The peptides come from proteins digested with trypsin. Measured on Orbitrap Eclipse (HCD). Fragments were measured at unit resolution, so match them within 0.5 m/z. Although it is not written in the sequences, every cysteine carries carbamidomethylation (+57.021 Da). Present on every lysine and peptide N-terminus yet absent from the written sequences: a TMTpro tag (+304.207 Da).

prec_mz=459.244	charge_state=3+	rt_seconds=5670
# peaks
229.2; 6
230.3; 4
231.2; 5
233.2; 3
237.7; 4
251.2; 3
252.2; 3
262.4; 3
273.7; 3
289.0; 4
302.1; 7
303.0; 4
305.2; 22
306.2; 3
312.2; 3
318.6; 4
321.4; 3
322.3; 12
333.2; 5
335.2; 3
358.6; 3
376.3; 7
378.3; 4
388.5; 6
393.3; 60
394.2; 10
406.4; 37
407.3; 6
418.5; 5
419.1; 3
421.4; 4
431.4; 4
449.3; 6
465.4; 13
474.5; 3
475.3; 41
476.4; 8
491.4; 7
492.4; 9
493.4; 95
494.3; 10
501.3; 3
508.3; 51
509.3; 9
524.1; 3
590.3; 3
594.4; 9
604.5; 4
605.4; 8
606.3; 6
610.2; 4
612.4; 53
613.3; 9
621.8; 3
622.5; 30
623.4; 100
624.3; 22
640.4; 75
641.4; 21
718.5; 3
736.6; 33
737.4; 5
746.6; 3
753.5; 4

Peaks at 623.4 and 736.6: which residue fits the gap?
Subtraction gives 113.2, which matches the residue mass of leucine or isoleucine (L/I) (113.1).

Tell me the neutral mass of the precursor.
The neutral mass is 1374.710 Da, from (m/z − 1.00728) × 3.

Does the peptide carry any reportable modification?
Modifications to report: none.

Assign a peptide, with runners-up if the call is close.
TSFLDDAFR - 99%

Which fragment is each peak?
y2 +FR at 322.3; y3 +A at 393.3; y4 +D at 508.3; y5 +D at 623.4; y5(2+) at 312.2; y6 +L at 736.6; b1 +T at 406.4; b2 +S at 493.4; b3 +F at 640.4; b4 +L at 753.5; b6(2+) +DD at 492.4; y2-NH3 at 305.2; y3-NH3 at 376.3; y5-H2O at 605.4; b2-H2O at 475.3; b3-H2O at 622.5; a2 at 465.4; a3 at 612.4; y3 isotope at 394.2; b1 isotope at 407.3; b2-H2O isotope at 476.4; b2 isotope at 494.3; y4 isotope at 509.3; y5 isotope at 624.3; b3 isotope at 641.4; y6 isotope at 737.4